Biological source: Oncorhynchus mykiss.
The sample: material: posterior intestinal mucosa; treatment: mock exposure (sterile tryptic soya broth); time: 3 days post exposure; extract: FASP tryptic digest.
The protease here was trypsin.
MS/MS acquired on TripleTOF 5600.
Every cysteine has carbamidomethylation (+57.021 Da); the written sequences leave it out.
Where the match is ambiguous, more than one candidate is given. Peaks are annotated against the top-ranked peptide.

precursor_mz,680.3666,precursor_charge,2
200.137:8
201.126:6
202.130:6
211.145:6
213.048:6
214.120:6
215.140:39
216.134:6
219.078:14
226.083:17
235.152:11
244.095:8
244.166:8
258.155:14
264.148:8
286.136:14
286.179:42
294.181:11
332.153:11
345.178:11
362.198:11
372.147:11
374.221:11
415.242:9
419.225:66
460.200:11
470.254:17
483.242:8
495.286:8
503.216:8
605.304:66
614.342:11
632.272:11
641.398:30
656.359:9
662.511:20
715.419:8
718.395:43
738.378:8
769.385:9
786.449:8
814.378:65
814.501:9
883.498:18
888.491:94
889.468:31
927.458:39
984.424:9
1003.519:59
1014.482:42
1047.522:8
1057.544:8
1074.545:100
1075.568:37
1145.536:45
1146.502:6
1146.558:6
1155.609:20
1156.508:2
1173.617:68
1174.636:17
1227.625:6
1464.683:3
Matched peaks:
m/z 1074.545: y10
m/z 888.491: y8
m/z 1173.617: y11
m/z 419.225: y4
m/z 605.304: y5
m/z 1003.519: y9
m/z 718.395: y6
m/z 286.179: b3
m/z 1155.609: y11-H2O
m/z 345.178: y3-NH3
m/z 362.198: y3
m/z 1057.544: y10-NH3
m/z 216.134: y2-H2O
Candidate: SVVADGLLWGQSK - 0.99
Modified residues: none; Formula: C61H98N16O19; Cleavages seen: 8 of 12; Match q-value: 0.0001; Neutral mass: 1358.719 Da; Residues the ladder does not order: S1-V2, G6-L7, Q11-K13